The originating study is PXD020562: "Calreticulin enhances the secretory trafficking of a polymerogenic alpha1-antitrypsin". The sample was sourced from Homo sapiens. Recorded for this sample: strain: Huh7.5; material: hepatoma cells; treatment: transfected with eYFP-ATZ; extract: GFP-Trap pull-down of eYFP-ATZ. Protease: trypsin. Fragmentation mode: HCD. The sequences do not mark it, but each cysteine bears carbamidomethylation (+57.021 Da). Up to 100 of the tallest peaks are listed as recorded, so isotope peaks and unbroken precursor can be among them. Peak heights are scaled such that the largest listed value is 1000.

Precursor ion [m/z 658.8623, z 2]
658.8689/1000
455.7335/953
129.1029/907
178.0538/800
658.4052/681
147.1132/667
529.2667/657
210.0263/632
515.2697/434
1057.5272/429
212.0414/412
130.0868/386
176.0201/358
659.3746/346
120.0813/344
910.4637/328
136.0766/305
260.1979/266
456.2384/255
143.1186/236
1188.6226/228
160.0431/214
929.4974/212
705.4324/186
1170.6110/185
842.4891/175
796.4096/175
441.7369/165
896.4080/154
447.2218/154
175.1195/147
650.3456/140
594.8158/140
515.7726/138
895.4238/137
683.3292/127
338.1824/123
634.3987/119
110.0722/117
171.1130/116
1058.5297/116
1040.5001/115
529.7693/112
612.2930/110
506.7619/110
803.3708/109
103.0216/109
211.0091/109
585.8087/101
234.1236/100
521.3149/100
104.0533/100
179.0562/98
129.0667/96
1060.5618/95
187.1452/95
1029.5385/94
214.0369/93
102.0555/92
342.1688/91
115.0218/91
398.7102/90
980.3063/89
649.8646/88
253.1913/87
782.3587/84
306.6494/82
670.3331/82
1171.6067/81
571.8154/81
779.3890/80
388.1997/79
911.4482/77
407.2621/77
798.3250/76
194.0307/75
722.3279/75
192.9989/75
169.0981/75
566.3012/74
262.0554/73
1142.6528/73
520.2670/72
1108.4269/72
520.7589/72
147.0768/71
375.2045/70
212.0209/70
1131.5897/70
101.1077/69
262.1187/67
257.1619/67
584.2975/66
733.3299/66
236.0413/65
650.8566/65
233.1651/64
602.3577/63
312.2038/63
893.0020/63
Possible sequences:
#1 KGAMSHALNFIK 99%
Formula: C59H97N17O15S
Calculated monoisotopic mass: 1315.7071 Da
Error: +2.3 ppm
Explained intensity: 51%
Backbone bonds with an ion: 11 of 11
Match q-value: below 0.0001
Protein match: Villin-1 (VIL1, P09327)
Measured neutral mass: 1315.710 Da
Peak annotations:
a_1+	101.1077
immonium M	104.0533
immonium H	110.0722
immonium F	120.0813
GA internal	129.0667
y_1-H2O+	129.1029
y_1-NH3+	130.0868
y_1+	147.1132
b_2-NH3+	169.0981
NF-CO internal	234.1236
b_3+	257.1619
y_2+	260.1979
NF internal	262.1187
b_6++	306.6494
b_7++	342.1688
LNF internal	375.2045
b_4+	388.1997
b_8++	398.7102
y_3+	407.2621
b_9-NH3++	447.2218
b_9++	455.7335
b_9++ isotope	456.2384
b_10-H2O++	520.2670
b_10-NH3++	520.7589
y_4+	521.3149
b_10++	529.2667
b_10++ isotope	529.7693
y_10++	566.3012
a_6+	584.2975
b_11++	585.8087
y_11++	594.8158
b_6+	612.2930
y_5+	634.3987
parent-H2O++	649.8646
parent-NH3++	650.3456
b_7+	683.3292
y_6+	705.4324
b_8-NH3+	779.3890
b_8+	796.4096
y_7+	842.4891
b_9+	910.4637
a_10+	1029.5385
b_10-NH3+	1040.5001
b_10+	1057.5272
b_10+ isotope	1058.5297
y_9+	1060.5618
y_10+	1131.5897
b_11+	1170.6110
b_11+ isotope	1171.6067
y_11+	1188.6226